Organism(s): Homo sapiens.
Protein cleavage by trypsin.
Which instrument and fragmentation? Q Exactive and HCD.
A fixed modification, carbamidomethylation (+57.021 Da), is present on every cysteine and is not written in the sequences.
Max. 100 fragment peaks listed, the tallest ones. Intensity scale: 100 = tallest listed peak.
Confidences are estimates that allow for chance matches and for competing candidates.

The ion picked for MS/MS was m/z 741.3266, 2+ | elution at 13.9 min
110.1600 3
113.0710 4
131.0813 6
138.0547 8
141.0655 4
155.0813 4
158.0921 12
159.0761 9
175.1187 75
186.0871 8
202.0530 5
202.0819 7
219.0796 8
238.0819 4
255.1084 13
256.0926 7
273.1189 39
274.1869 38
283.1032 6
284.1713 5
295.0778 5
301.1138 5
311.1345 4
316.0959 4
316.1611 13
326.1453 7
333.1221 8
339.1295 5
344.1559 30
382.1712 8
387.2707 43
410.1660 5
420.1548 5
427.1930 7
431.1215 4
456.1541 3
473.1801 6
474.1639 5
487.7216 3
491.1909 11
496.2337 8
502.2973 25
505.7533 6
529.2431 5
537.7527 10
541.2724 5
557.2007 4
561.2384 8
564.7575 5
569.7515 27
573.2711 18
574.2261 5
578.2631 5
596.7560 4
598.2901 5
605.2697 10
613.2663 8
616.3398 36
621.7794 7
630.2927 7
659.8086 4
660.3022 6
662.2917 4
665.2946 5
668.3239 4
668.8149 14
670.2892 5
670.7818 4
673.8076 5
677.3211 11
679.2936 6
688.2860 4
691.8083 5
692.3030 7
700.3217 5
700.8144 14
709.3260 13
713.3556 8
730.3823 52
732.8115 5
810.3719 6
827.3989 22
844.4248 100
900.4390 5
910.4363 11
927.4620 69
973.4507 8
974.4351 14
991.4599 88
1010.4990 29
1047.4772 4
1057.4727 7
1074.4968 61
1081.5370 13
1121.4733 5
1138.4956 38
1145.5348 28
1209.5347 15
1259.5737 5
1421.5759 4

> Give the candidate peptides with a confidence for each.
ASNAM[+15.9949]M[+15.9949]NNNDLVR (99%)

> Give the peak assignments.
844.4248 y7; 991.4599 y8; 175.1187 y1; 927.4620 y8-64; 1074.4968 y9-64; 730.3823 y6; 387.2707 y3; 273.1189 b3; 1138.4956 y9; 274.1869 y2; 616.3398 y5; 344.1559 b4; 1145.5348 y10-64; 569.7515 y9^2; 502.2973 y4; 827.3989 y7-17; 573.2711 y10-64^2; 1209.5347 y10; 974.4351 y8-17; 709.3260 precursor-64^2; 255.1084 b3-18; 316.1611 a4; 158.0921 y1-17; 491.1909 b5; 537.7527 y9-64^2; 605.2697 y10^2; 159.0761 b2; 186.0871 internal-NA; 333.1221 internal-NAM[+15.9949]; 561.2384 y9-17^2; 496.2337 y8^2; 219.0796 internal-AM[+15.9949]; 713.3556 y6-17; 973.4507 y8-18; 630.2927 y11-64^2; 256.0926 b3-17; 326.1453 b4-18; 427.1930 b5-64; 202.0819 internal-SN; 473.1801 b5-18; 131.0813 a2; 574.2261 b6-64; 474.1639 b5-17; 732.8115 precursor-17^2; 295.0778 internal-M[+15.9949]M[+15.9949]; 1121.4733 y9-17; 1259.5737 y11-64; 420.1548 internal-SNAM[+15.9949]; 662.2917 y11^2; 141.0655 b2-18; 596.7560 y10-17^2; 487.7216 y8-17^2

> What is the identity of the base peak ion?
At m/z 844.4248 the ion is y7, which denotes the last 7 residues (NNNDLVR), charge 1+.

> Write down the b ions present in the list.
b2, b3, b4 and b5.